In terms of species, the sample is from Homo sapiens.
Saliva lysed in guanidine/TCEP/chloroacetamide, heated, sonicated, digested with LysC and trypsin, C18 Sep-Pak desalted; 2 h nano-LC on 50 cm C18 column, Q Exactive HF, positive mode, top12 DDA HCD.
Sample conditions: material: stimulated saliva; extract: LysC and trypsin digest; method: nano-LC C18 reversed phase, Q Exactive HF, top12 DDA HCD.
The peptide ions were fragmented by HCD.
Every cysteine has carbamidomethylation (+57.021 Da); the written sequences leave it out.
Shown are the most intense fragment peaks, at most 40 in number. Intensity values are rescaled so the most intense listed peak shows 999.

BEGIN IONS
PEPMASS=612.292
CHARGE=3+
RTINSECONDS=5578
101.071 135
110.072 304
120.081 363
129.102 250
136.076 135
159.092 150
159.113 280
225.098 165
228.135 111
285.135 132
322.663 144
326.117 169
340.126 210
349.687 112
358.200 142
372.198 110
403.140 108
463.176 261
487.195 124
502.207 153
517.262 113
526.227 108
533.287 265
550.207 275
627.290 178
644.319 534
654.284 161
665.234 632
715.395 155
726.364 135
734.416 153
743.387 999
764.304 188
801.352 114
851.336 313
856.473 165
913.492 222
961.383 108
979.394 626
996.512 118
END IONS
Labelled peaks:
| m/z | ion |
|---|---|
| 326.117 | y2 +FC |
| 463.176 | y3 +H |
| 550.207 | y4 +S |
| 665.234 | y5 +D |
| 764.304 | y6 +V |
| 851.336 | y7 +S |
| 979.394 | y9 +GA |
| 644.319 | b5 |
| 322.663 | b5++ |
| 743.387 | b6 +V |
| 372.198 | b6++ |
| 856.473 | b7 +I |
| 913.492 | b8 +G |
| 961.383 | y9-H2O |
| 627.290 | b5-NH3 |
| 726.364 | b6-NH3 |
| 715.395 | a6 |
| 225.098 | SH internal |
| 228.135 | LN internal |
| 285.135 | HF internal |
| 340.126 | DSH internal |
| 403.140 | NCQ internal |
| 487.195 | DSHF internal |
| 502.207 | NCQV internal |
| 101.071 | immonium Q |
| 110.072 | immonium H |
| 120.081 | immonium F |
Putative peptide: KLNCQVIGASVDSHFC
Reliability: 99%
Next best: nothing close
Modifications: only the fixed ones; Chemical formula: C77H123N23O25S2; Calculated monoisotopic mass: 1833.8502 Da; Intensity explained: 77%; Bond coverage: 10 of 15; Order not shown by the fragments: K1-Q5, F15-C16